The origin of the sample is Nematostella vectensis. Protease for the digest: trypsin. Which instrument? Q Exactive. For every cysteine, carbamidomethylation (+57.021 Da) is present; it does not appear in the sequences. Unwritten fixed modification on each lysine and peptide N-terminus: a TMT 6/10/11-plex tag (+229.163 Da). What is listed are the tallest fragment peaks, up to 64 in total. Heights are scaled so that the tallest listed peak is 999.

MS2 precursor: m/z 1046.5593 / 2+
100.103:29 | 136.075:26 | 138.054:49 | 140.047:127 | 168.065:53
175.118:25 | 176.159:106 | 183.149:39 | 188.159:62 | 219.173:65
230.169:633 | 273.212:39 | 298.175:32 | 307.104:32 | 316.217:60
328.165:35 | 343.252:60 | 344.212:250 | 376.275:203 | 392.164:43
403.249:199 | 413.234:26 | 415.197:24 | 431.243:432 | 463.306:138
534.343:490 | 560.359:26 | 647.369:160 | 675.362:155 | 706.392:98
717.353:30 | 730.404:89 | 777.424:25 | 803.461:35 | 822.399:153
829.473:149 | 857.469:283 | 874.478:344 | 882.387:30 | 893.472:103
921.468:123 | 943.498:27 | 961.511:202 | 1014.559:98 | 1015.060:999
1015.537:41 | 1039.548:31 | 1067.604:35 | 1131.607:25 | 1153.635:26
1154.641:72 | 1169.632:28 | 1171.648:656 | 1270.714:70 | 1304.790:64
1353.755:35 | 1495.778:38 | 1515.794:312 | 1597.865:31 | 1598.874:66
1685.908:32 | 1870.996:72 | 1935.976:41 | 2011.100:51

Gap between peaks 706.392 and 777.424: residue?
The peaks are 71.032 apart, matching alanine (A) with residue mass 71.037.

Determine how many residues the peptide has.
It contains 16 residues.

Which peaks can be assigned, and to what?
376.275	y(1) +K
463.306	y(2) +S
534.343	y(3) +A
706.392	y(5) +GD
777.424	y(6) +A
874.478	y(7) +P
961.511	y(8) +S
1171.648	y(10) +PI
1270.714	y(11) +V
344.212	b(1) +N
431.243	b(2) +S
675.362	b(4) +PF
822.399	b(5) +M(ox)
921.468	b(6) +V
1131.607	b(8) +PI
943.498	y(8)-H2O
1153.635	y(10)-H2O
1353.755	y(12)-CH4SO
1597.865	y(14)-CH4SO
413.234	b(2)-H2O
857.469	b(6)-CH4SO
1067.604	b(8)-CH4SO
1154.641	b(9)-CH4SO
316.217	a(1)
403.249	a(2)
647.369	a(4)
893.472	a(6)
1014.559	p-CH4SO++
298.175	int. PIS
392.164	int. PFM(ox)
230.169	cleaved tag

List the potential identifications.
NSPFM(ox)VPISPAGDASK
Confidence: high, 99%